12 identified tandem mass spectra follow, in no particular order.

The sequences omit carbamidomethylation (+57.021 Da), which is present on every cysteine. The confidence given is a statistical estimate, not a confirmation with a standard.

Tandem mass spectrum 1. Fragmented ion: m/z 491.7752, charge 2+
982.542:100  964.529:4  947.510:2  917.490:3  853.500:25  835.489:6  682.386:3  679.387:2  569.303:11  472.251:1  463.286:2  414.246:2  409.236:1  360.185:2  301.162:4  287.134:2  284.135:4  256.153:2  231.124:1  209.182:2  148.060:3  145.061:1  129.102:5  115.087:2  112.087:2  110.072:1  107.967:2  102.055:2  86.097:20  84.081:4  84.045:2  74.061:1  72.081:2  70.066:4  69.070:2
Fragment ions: 148.06 is y1 +E, 472.25 is y4 +PAR, 569.30 is y5 +P, 682.39 is y6 +L, 145.06 is b2 +GS, 301.16 is b3 +R, 414.25 is b4 +L, 256.15 is b5(2+) +P, 679.39 is b7 +PA, 835.49 is b8 +R, 287.13 is y2-NH3, 284.14 is b3-NH3, 982.54 is parent, 70.07 is Imm-P, 84.05 is Imm-E-H2O, 86.10 is Imm-L/I, 102.06 is Imm-E, 112.09 is Imm-R-NH3
Peptide candidates:
  GSRLPPARE | 99%
Precursor error: +0.3 ppm; Order taken from the database: G1-S2, P6-A7

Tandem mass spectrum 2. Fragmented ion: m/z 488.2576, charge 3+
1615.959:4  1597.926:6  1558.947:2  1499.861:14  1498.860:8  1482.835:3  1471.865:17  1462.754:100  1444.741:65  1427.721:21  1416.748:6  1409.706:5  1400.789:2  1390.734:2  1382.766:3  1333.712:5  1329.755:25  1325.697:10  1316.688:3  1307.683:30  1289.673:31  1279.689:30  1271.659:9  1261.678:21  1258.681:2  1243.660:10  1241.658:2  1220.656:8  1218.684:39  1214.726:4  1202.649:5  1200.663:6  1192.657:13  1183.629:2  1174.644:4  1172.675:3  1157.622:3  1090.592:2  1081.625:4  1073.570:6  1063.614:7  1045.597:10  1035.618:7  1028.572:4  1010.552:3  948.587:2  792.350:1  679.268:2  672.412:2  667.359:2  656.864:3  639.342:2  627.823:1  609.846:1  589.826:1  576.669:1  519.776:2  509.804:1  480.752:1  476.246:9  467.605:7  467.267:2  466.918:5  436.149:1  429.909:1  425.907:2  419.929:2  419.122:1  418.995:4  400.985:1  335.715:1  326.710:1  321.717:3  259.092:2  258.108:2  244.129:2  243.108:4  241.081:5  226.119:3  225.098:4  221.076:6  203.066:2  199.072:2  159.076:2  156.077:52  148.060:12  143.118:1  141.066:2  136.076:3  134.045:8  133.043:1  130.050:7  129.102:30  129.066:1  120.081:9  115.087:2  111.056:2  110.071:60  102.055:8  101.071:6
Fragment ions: 156.08 is y1 +H, 243.11 is y2 +S, 1090.59 is y9, 1218.68 is y10 +K, 609.85 is y10(2+), 1333.71 is y11 +D, 667.36 is y11(2+), 480.75 is b8(2+), 1220.66 is b10 +IF, 1307.68 is b11 +S, 225.10 is y2-H2O, 1200.66 is y10-H2O, 1316.69 is y11-NH3, 1202.65 is b10-H2O, 1289.67 is b11-H2O, 102.06 is a1, 1192.66 is a10, 1279.69 is a11, 1462.75 is parent, 110.07 is Imm-H, 120.08 is Imm-F
Peptide candidates:
  EDKARFRGIFSH | 99%
Precursor error: +2.2 ppm; Order taken from the database: A4-G8, I9-F10

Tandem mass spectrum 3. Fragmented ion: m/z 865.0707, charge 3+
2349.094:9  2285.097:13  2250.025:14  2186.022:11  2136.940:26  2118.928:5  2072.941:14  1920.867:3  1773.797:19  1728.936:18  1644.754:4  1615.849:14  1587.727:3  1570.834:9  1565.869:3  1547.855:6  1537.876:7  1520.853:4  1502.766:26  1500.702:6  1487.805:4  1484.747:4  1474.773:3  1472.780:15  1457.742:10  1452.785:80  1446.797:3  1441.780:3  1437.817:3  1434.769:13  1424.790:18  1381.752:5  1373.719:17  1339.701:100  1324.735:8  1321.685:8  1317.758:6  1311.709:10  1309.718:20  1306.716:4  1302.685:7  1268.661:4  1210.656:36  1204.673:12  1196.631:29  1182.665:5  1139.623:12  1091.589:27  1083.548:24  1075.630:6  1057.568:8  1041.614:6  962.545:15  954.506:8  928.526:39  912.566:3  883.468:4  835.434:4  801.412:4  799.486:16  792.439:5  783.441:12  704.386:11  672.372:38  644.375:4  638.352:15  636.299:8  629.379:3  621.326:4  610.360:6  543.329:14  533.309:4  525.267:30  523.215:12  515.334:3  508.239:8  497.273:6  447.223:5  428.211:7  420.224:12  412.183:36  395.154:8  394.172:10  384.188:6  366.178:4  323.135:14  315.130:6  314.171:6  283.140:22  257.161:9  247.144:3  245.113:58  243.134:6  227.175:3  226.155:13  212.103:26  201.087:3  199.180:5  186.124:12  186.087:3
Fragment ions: 245.11 is y2 +PE, 1500.70 is b14, 1587.73 is b15 +S, 1644.75 is b16 +G, 1773.80 is b17 +E, 1920.87 is b18 +F, 2136.94 is b20 +TD, 2250.03 is b21 +L, 2349.09 is b22 +V, 2072.94 is b20-CH4SO, 2118.93 is b20-H2O, 2186.02 is b21-CH4SO, 2285.10 is b22-CH4SO
Peptide candidates:
  ADRGGKFHM[+15.9949]VDGNVSGEFTDLVPE | 90%
Precursor error: -0.5 ppm; Order taken from the database: A1-V14, T19-D20, P23-E24

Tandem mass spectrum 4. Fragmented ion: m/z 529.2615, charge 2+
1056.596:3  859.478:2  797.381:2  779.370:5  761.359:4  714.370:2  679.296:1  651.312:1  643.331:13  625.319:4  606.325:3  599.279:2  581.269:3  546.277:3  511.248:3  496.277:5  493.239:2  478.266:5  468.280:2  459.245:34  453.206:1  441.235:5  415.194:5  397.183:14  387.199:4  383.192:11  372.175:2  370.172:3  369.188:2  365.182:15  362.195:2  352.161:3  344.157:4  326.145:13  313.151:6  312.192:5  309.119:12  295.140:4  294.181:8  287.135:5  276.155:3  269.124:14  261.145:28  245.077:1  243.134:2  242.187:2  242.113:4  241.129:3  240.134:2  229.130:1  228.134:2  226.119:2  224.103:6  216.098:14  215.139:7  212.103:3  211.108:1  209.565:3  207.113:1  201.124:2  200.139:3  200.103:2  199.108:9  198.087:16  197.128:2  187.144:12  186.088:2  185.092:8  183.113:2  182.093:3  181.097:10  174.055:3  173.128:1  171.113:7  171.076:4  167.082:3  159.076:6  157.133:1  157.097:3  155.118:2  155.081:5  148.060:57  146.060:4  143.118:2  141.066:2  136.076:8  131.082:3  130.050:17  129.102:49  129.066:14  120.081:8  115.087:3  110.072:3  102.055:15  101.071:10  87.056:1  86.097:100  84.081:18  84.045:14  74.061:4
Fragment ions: 148.06 is y1 +E, 261.15 is y2 +L, 362.20 is y3 +T, 459.25 is y4 +P, 546.28 is y5 +S, 643.33 is y6 +P, 714.37 is y7 +A, 129.07 is b2 +GA, 216.10 is b3 +S, 287.14 is b4 +A, 344.16 is b5 +G, 415.19 is b6 +A, 599.28 is b8 +PS, 797.38 is b10 +PT, 130.05 is y1-H2O, 243.13 is y2-H2O, 441.24 is y4-H2O, 625.32 is y6-H2O, 198.09 is b3-H2O, 269.12 is b4-H2O, 326.15 is b5-H2O, 397.18 is b6-H2O, 581.27 is b8-H2O, 779.37 is b10-H2O, 101.07 is a2, 387.20 is a6, 131.08 is AS-CO internal, 141.07 is AS-H2O internal, 157.10 is PS-CO internal, 159.08 is AS internal, 167.08 is PS-H2O internal, 171.11 is PT-CO internal, 181.10 is PT-H2O internal, 185.09 is PS internal, 187.14 is TL-CO internal, 197.13 is TL-H2O internal, 199.11 is PT internal, 200.10 is AGA internal, 215.14 is TL internal, 226.12 is GAP internal, 294.18 is PTL-H2O internal, 312.19 is PTL internal, 313.15 is GAPS internal, 383.19 is PSPT internal, 496.28 is PSPTL internal, 74.06 is Imm-T, 84.05 is Imm-E-H2O, 86.10 is Imm-L/I, 102.06 is Imm-E
Peptide candidates:
  GASAGAPSPTLE | 99%
Precursor error: -0.3 ppm; Order taken from the database: G1-A2

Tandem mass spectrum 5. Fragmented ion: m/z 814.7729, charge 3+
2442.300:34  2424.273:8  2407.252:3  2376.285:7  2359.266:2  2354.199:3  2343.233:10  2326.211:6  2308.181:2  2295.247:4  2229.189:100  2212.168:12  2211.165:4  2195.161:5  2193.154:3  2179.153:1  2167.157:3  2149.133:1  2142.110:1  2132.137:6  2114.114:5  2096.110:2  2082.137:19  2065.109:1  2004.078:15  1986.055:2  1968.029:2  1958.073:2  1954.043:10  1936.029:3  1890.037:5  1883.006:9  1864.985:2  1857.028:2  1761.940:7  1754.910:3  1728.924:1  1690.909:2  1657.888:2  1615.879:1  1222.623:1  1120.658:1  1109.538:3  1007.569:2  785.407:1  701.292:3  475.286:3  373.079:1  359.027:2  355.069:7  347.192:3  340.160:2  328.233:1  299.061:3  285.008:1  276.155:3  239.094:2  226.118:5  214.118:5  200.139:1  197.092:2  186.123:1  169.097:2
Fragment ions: 276.16 is y2 +KE, 347.19 is y3 +A, 475.29 is y4 +K, 1109.54 is y9, 1222.62 is y10 +I, 1690.91 is y14, 1761.94 is y15 +A, 1890.04 is y16 +K, 2004.08 is y17 +N, 2132.14 is y18 +Q, 2229.19 is y19 +P, 2343.23 is y20 +N, 214.12 is b2 +VN, 1968.03 is b17, 2096.11 is b18 +K, 2167.16 is b19 +A, 2295.25 is b20 +K, 1986.06 is y17-H2O, 2114.11 is y18-H2O, 2211.17 is y19-H2O, 2212.17 is y19-NH3, 2326.21 is y20-NH3, 197.09 is b2-NH3, 2149.13 is b19-H2O, 186.12 is a2, 2442.30 is parent, 200.14 is KA internal, 226.12 is PQ internal, 328.23 is KKA internal, 340.16 is NPQ internal
Peptide candidates:
  VNPQNKAARLQISMCQKKAKE | 99%
Precursor error: -1.1 ppm; Order taken from the database: A8-Q11, S13-K17

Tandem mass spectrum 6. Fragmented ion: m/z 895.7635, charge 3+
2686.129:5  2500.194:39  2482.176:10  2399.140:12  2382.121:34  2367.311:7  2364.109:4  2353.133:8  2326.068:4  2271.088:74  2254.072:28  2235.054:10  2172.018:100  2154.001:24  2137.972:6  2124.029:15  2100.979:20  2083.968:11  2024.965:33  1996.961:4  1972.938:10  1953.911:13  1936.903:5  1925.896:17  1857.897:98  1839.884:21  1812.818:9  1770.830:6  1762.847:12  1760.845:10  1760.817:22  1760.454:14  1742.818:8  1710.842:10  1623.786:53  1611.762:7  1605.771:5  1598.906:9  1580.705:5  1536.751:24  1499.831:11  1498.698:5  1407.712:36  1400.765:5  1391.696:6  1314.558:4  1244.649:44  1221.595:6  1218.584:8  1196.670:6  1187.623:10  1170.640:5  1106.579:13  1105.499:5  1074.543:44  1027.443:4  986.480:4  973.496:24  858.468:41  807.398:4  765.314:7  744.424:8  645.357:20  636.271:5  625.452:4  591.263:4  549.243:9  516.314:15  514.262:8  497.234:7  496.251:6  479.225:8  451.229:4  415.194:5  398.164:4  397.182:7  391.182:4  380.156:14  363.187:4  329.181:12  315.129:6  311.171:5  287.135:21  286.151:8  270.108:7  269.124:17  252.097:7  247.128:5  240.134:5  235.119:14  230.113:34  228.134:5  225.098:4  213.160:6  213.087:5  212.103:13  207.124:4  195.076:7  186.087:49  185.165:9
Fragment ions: 247.13 is y2 +VE, 516.31 is y4 +RI, 645.36 is y5 +E, 744.42 is y6 +V, 858.47 is y7 +N, 973.50 is y8 +D, 1074.54 is y9 +T, 1187.62 is y10 +L, 1244.65 is y11 +G, 1407.71 is y12 +Y, 1536.75 is y13 +E, 1623.79 is y14 +S, 1760.85 is y15 +H, 1857.90 is y16 +P, 986.48 is y17(2+) +N, 2100.98 is y18 +E, 2172.02 is y19 +A, 2271.09 is y20 +V, 2399.14 is y21 +Q, 2500.19 is y22 +T, 186.09 is b2 +GQ, 287.14 is b3 +T, 415.19 is b4 +Q, 514.26 is b5 +V, 2326.07 is b21, 1605.77 is y14-H2O, 1742.82 is y15-H2O, 1839.88 is y16-H2O, 2083.97 is y18-NH3, 2154.00 is y19-H2O, 2254.07 is y20-NH3, 2382.12 is y21-NH3, 2482.18 is y22-H2O, 269.12 is b3-H2O, 270.11 is b3-NH3, 397.18 is b4-H2O, 398.16 is b4-NH3, 496.25 is b5-H2O, 497.23 is b5-NH3, 185.17 is IV-CO internal, 207.12 is PH-CO internal, 212.10 is NP internal, 213.16 is IV internal, 225.10 is HS internal, 228.13 is QV internal, 230.11 is QT internal, 235.12 is PH internal, 286.15 is ER internal, 311.17 is TQV-H2O internal, 315.13 is AEN internal, 329.18 is TQV internal
Peptide candidates:
  GQTQVAENPHSEYGLTDNVERIVE | 99%
Precursor error: +0.3 ppm; Order taken from the database: G1-Q2, V23-E24

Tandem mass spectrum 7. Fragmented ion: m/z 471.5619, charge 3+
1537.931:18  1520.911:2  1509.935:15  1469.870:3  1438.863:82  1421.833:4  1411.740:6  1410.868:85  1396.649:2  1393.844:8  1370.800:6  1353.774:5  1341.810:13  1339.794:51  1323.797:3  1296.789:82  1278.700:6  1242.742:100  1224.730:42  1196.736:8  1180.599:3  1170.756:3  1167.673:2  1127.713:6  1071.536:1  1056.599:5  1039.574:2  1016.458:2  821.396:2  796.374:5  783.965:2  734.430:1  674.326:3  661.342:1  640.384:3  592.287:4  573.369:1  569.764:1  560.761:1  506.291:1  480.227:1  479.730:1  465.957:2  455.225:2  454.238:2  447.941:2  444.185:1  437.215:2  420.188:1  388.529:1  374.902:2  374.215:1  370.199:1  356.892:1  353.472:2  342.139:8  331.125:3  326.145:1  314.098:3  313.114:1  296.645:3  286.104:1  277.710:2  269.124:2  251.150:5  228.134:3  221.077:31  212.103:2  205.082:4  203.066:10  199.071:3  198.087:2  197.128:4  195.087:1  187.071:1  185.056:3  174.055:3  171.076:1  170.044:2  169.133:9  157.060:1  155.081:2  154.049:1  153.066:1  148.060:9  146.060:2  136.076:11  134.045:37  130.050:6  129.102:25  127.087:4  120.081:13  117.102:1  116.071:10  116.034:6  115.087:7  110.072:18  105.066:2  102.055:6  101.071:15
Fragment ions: 148.06 is y1 +E, 205.08 is y2 +G, 342.14 is y3 +H, 455.23 is y4 +L, 592.29 is y5 +H, 296.65 is y5(2+), 796.37 is y7 +GF, 480.23 is y8(2+) +Y, 1016.46 is y9 +G, 454.24 is b5, 674.33 is b7 +YG, 821.40 is b8 +F, 479.73 is b9(2+) +H, 1071.54 is b10 +L, 130.05 is y1-H2O, 187.07 is y2-H2O, 437.22 is b5-NH3, 102.06 is Imm-E, 110.07 is Imm-H, 120.08 is Imm-F, 136.08 is Imm-Y
Peptide candidates:
  KGPNGYGFHLHGE | 90%
Precursor error: +0.4 ppm; Order taken from the database: K1-N4

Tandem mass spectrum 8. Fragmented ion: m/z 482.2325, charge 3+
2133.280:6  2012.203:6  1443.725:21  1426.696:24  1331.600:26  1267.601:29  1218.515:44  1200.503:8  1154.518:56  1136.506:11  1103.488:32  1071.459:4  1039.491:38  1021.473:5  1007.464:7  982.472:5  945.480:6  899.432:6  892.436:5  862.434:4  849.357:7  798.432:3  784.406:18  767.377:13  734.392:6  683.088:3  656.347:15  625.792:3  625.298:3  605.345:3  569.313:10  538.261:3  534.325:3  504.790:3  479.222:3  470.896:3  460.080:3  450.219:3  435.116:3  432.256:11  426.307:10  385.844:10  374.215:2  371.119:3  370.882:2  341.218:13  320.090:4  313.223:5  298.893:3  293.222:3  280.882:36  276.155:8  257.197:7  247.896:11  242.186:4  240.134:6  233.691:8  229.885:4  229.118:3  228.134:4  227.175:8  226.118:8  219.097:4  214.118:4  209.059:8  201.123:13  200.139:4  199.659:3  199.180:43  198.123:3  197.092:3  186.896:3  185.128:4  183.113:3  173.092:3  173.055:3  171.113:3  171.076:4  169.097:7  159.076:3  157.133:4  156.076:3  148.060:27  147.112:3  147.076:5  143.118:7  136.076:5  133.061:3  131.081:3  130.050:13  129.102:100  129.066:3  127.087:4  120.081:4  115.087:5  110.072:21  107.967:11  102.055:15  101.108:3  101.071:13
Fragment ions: 148.06 is y1 +E, 276.16 is y2 +K, 432.26 is y3 +R, 569.31 is y4 +H, 656.35 is y5 +S, 784.41 is y6 +Q, 899.43 is y7 +D, 450.22 is y7(2+), 1103.49 is y9 +GM[+15.9949], 1218.52 is y10 +D, 1331.60 is y11 +L, 227.18 is b2 +IL, 130.05 is y1-H2O, 767.38 is y6-NH3, 982.47 is y8-CH4SO, 1039.49 is y9-CH4SO, 1154.52 is y10-CH4SO, 1200.50 is y10-H2O, 1267.60 is y11-CH4SO, 199.18 is a2, 320.09 is DGM[+15.9949] internal, 435.12 is DGM[+15.9949]D internal, 101.07 is Imm-Q, 101.11 is Imm-K, 102.06 is Imm-E, 110.07 is Imm-H
Peptide candidates:
  ILDGM[+15.9949]DQSHRKE | 99%
Precursor error: -1.4 ppm; Order taken from the database: G4-M5

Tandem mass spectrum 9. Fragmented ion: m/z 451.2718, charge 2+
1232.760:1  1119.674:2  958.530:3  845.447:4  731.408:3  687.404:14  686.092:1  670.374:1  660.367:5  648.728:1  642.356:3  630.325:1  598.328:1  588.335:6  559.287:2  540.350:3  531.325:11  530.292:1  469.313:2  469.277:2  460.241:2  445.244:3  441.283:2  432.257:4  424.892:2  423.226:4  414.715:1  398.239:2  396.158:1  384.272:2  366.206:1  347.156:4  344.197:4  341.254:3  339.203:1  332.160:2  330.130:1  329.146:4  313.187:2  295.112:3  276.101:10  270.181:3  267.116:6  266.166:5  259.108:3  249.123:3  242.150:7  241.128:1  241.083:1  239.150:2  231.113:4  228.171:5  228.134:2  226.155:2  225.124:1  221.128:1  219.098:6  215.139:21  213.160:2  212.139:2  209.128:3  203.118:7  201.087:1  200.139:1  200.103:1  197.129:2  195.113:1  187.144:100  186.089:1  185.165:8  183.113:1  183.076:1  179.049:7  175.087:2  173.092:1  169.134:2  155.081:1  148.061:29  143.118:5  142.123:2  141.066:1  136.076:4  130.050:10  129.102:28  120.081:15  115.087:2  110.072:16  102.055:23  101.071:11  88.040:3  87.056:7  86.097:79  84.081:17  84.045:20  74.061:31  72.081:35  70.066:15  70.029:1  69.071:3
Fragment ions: 148.06 is y1 +E, 219.10 is y2 +A, 347.16 is y3 +Q, 460.24 is y4 +I, 588.34 is y5 +K, 687.40 is y6 +V, 215.14 is b2 +TL, 130.05 is y1-H2O, 201.09 is y2-H2O, 329.15 is y3-H2O, 330.13 is y3-NH3, 670.37 is y6-NH3, 197.13 is b2-H2O, 74.06 is a1, 187.14 is a2, 185.17 is LV-CO internal, 200.10 is QA internal, 213.16 is LV internal, 228.17 is VK internal, 242.15 is IQ internal, 313.19 is IQA internal, 341.25 is LVK internal, 441.28 is KIQA internal, 469.31 is VKIQ internal, 72.08 is Imm-V, 84.05 is Imm-E-H2O, 84.08 is Imm-K-NH3, 86.10 is Imm-L/I, 101.07 is Imm-Q, 102.06 is Imm-E
Peptide candidates:
  TLVKIQAE | 99%
Precursor error: +1.1 ppm; Order taken from the database: T1-L2

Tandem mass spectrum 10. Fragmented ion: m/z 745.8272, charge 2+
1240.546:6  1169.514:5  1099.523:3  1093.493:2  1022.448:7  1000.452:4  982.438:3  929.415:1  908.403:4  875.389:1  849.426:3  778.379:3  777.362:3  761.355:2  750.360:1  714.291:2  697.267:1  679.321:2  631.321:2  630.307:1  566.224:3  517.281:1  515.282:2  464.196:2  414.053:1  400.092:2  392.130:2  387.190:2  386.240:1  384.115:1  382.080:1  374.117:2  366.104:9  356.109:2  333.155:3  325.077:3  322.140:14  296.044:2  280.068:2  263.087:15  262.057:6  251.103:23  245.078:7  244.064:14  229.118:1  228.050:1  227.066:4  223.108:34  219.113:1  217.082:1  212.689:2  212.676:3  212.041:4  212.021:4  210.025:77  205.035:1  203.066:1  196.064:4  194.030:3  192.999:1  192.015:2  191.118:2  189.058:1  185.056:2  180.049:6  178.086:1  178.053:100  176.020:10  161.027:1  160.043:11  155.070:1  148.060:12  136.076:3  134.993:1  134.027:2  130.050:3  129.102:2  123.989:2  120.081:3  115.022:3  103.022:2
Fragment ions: 148.06 is y1 +E, 263.09 is y2 +D, 392.13 is y3 +E, 777.36 is y7, 908.40 is y8 +M, 1022.45 is y9 +N, 1169.51 is y10 +F, 1240.55 is y11 +A, 251.10 is b2 +SY, 322.14 is b3 +A, 714.29 is b6 +FNM, 929.42 is b8 +KS, 1000.45 is b9 +A, 1099.52 is b10 +V, 130.05 is y1-H2O, 245.08 is y2-H2O, 374.12 is y3-H2O, 566.22 is b5-NH3, 697.27 is b6-NH3, 982.44 is b9-H2O, 223.11 is a2, 333.16 is AFN internal, 386.24 is KSAV internal, 387.19 is SAVE internal, 464.20 is AFNM internal, 120.08 is Imm-F, 136.08 is Imm-Y
Peptide candidates:
  SYAFNMKSAVEDE | 99%
Precursor error: +0.2 ppm; Order taken from the database: S1-Y2, K7-S8

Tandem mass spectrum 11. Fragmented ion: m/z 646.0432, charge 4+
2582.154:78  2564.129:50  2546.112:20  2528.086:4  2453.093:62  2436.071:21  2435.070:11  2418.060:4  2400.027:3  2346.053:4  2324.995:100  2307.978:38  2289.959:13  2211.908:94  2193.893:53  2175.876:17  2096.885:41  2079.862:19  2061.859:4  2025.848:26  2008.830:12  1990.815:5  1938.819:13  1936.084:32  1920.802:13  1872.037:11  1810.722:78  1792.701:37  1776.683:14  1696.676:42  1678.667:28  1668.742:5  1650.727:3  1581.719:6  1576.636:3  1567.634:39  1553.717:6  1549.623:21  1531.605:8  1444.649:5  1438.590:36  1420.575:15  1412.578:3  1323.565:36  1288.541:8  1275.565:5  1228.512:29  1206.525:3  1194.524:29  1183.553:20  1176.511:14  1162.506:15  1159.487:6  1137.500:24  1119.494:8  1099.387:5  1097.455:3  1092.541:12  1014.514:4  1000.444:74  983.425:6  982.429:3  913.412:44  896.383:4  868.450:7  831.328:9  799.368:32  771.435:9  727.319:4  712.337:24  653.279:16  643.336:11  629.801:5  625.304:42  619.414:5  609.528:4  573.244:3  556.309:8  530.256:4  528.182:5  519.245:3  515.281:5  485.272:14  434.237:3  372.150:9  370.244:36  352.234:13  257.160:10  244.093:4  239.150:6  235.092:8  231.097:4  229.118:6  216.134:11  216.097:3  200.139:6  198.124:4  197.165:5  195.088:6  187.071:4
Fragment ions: 235.09 is y2 +SE, 372.15 is y3 +H, 625.30 is y5 +PR, 712.34 is y6 +S, 799.37 is y7 +S, 913.41 is y8 +N, 1000.44 is y9 +S, 1137.50 is y10 +H, 1194.52 is y11 +G, 1323.57 is y12 +E, 1438.59 is y13 +D, 1567.63 is y14 +E, 1696.68 is y15 +E, 1810.72 is y16 +N, 1938.82 is y17 +K, 2025.85 is y18 +S, 2096.89 is y19 +A, 2211.91 is y20 +D, 2325.00 is y21 +I, 2453.09 is y22 +K, 257.16 is b3 +GAK, 370.24 is b4 +I, 485.27 is b5 +D, 556.31 is b6 +A, 643.34 is b7 +S, 771.44 is b8 +K, 1014.51 is b10 +NE, 629.80 is b12(2+) +ED, 1444.65 is b14 +EG, 1581.72 is b15 +H, 1668.74 is b16 +S, 896.38 is y8-NH3, 982.43 is y9-H2O, 983.43 is y9-NH3, 1119.49 is y10-H2O, 1176.51 is y11-H2O, 653.28 is y12-H2O(2+), 1420.58 is y13-H2O, 1549.62 is y14-H2O, 1678.67 is y15-H2O, 1792.70 is y16-H2O, 1920.80 is y17-H2O, 2008.83 is y18-NH3, 2079.86 is y19-NH3, 2193.89 is y20-H2O, 1097.46 is y20-H2O(2+), 2307.98 is y21-NH3, 2435.07 is y22-H2O, 2436.07 is y22-NH3, 239.15 is b3-H2O, 352.23 is b4-H2O, 868.45 is b9-NH3, 434.24 is b9-H2O(2+), 1650.73 is b16-H2O, 1553.72 is a15, 187.07 is DA internal, 195.09 is GH internal, 198.12 is SK-H2O internal, 200.14 is AK internal, 216.10 is NE-CO internal, 216.13 is SK internal, 229.12 is ID internal, 244.09 is NE internal
Peptide candidates:
  GAKIDASKNEEDEGHSNSSPRHSE | 99%
Precursor error: +0.0 ppm; Order taken from the database: G1-A2, P20-R21, S23-E24

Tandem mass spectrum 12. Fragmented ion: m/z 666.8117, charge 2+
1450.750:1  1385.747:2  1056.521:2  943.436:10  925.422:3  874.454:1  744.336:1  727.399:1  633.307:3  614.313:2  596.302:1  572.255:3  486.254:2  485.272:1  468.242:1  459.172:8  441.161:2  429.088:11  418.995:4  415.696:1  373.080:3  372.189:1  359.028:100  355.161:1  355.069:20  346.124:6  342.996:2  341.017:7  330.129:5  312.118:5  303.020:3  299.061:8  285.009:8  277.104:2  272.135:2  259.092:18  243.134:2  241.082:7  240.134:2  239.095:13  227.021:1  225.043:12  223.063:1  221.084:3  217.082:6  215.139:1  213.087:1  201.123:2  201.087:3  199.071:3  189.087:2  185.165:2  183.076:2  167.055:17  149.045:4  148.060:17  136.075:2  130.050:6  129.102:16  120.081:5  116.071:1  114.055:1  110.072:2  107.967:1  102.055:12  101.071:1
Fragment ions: 148.06 is y1 +E, 277.10 is y2 +E, 633.31 is y5 +KDL, 874.45 is y7 +LQ, 114.06 is b1 +[+42.0106]-A, 201.09 is b2 +S, 330.13 is b3 +E, 459.17 is b4 +E, 572.26 is b5 +L, 943.44 is b8 +QKD, 1056.52 is b9 +L, 130.05 is y1-H2O, 259.09 is y2-H2O, 744.34 is y6-NH3, 183.08 is b2-H2O, 312.12 is b3-H2O, 441.16 is b4-H2O, 925.42 is b8-H2O, 346.12 is SEE internal, 372.19 is QKD internal, 485.27 is LQKD internal, 486.25 is KDLE internal, 101.07 is Imm-Q, 102.06 is Imm-E
Peptide candidates:
  [+42.0106]-ASEELQKDLEE | 99%
Precursor error: -0.3 ppm; Order taken from the database: K7-D8

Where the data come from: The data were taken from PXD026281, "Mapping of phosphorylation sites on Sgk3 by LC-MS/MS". In terms of species, the sample is from Homo sapiens. Proteins were proteolysed with Glu-C. Measurements were performed with Q Exactive as the instrument. Charge deconvolution was applied to those fragments whose charge was readable.